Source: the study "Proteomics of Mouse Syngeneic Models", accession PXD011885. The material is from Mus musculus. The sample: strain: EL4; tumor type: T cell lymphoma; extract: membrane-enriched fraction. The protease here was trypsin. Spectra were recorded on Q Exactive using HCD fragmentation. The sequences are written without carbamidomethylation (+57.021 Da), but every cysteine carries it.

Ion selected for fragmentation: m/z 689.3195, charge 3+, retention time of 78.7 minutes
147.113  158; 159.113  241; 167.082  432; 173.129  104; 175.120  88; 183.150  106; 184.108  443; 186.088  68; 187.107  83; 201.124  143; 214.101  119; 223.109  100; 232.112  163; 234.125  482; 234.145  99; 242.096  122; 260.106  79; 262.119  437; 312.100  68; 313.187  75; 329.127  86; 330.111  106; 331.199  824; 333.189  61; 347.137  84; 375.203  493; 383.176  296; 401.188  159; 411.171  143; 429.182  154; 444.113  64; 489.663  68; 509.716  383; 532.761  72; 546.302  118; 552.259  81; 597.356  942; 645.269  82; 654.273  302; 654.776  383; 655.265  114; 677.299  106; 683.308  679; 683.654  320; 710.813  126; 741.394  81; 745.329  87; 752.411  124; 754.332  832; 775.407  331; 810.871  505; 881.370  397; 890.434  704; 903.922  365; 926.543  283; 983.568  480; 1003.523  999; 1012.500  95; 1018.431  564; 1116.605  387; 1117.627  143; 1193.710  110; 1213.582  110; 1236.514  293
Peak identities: 147.113: y1, 234.145: y2, 331.199: y3, 881.370: y8, 1018.431: y9, 509.716: y9++, 1236.514: y11, 654.273: y12++, 710.813: y13++, 754.332: y14++, 810.871: y15++, 903.922: y17++, 260.106: b2, 347.137: b3, 313.187: y3-H2O, 645.269: y12-H2O++, 745.329: y14-H2O++, 242.096: b2-H2O, 329.127: b3-H2O, 330.111: b3-NH3, 429.182: b4-NH3, 741.394: b7-H2O, 232.112: a2, 683.308: precursor-H2O+++, 159.113: int(SV-CO), 173.129: int(IS-CO), 187.107: int(SV), 201.124: int(IS), 654.776: y12++ M+1
Interpretation: QMSVISLASMHSDCSTPSK
Conf.: firm, 99%
PTMs: only the fixed ones; Chemical formula: C83H140N24O31S3; Calculated monoisotopic mass: 2064.9278 Da; Precursor mass error: +4.3 ppm; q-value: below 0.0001; Protein's organism: Mus musculus; Observed mass: 2064.937 Da; Stretches of unproven order: Q1-M2, S9-M10, S12-T16